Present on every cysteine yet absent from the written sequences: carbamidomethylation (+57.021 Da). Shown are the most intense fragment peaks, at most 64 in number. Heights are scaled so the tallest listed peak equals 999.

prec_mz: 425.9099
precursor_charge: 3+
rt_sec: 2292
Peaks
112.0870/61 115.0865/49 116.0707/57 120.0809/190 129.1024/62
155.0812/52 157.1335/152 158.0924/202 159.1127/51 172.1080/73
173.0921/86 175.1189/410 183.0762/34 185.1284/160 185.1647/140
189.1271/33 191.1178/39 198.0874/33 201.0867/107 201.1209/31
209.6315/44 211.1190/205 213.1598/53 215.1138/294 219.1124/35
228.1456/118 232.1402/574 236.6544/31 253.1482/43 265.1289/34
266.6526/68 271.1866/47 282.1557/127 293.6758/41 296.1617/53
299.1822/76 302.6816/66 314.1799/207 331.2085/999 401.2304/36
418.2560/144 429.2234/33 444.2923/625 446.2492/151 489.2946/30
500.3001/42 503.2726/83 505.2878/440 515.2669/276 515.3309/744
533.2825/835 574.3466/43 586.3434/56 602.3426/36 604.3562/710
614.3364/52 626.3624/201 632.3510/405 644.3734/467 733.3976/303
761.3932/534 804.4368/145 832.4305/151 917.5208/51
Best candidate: ARAFSVEALVGR
Assignment confidence: confident
Mods: none
Formula: C56H94N18O16
Monoisotopic mass: 1274.7095 Da
Bond coverage: 10 of 11
Observed mass: 1274.708 Da
Order not fixed by the main ion series: A1-R2
Fragment ions:
m/z 175.12: y1
m/z 232.14: y2
m/z 331.21: y3
m/z 444.29: y4
m/z 515.33: y5
m/z 644.37: y6
m/z 228.15: b2
m/z 299.18: b3
m/z 446.25: b4
m/z 533.28: b5
m/z 632.35: b6
m/z 761.39: b7
m/z 832.43: b8
m/z 158.09: y1-NH3
m/z 215.11: y2-NH3
m/z 314.18: y3-NH3
m/z 626.36: y6-H2O
m/z 211.12: b2-NH3
m/z 282.16: b3-NH3
m/z 429.22: b4-NH3
m/z 515.27: b5-H2O
m/z 614.34: b6-H2O
m/z 271.19: a3
m/z 418.26: a4
m/z 505.29: a5
m/z 604.36: a6
m/z 733.40: a7
m/z 804.44: a8
m/z 157.13: internal AL-CO
m/z 173.09: internal EA-CO
m/z 183.08: internal EA-H2O
m/z 185.13: internal AL
m/z 185.16: internal LV-CO
m/z 191.12: internal AF-CO
m/z 201.09: internal EA
m/z 213.16: internal LV
m/z 219.11: internal AF
m/z 112.09: imm R-NH3
m/z 120.08: imm F

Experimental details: Sample conditions: run type: standard. These are HCD spectra. Sample: chemically synthesised peptides.